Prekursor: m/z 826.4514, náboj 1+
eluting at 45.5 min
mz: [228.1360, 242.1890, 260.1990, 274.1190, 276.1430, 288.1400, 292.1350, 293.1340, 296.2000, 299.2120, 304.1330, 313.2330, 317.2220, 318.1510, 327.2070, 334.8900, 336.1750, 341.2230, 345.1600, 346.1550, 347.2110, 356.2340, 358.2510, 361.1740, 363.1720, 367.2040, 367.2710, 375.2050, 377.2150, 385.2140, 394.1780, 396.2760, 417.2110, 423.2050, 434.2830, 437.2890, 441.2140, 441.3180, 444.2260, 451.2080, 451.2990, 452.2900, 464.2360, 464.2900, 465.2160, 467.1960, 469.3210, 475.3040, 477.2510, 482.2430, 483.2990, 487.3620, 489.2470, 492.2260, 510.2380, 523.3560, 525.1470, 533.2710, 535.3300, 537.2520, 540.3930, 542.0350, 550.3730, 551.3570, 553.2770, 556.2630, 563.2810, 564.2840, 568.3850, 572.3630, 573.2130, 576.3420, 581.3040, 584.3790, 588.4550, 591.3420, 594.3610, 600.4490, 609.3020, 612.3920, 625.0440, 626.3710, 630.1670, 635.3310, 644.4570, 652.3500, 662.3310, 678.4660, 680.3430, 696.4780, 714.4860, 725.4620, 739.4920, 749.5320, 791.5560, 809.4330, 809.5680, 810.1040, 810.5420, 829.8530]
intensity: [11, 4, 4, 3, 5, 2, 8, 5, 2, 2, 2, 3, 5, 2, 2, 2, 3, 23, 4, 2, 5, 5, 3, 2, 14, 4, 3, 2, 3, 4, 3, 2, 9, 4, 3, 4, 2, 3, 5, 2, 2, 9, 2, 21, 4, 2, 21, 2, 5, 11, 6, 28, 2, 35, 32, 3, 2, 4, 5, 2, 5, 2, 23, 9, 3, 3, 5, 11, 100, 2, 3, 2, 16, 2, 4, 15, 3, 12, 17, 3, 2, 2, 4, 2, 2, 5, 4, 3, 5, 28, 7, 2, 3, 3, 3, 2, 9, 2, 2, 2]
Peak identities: 317.22 [y3] | 464.29 [y4] | 535.33 [y5] | 292.14 [b3] | 363.17 [b4] | 510.24 [b5] | 609.30 [b6] | 680.34 [b7] | 299.21 [y3-H2O] | 345.16 [b4-H2O] | 492.23 [b5-H2O] | 662.33 [b7-H2O] | 482.24 [a5] | 652.35 [a7] | 809.43 [parent-NH3] | 375.21 [internal-GAFV] | 423.21 [internal-FGAF]
Top candidate: SFGAFVAK, probability 0.99
PTMs: none | Formula: C40H59N9O10 | Calculated monoisotopic mass: 825.4385 Da | Error: +6.8 ppm | Protein match: Induced myeloid leukemia cell differentiation protein Mcl-1 (MCL1, Q07820) | Protein's organism: Homo sapiens

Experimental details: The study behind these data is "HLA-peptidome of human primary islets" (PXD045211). The sample derives from Homo sapiens. Experimental condition: material: pancreatic islets; clinical group: non-diabetic donor; treatment: none (untreated); extract: HLA class I-bound peptides (W6/32 immunoprecipitation). Enzyme: none (no digestion step). MS instrument: timsTOF SCP.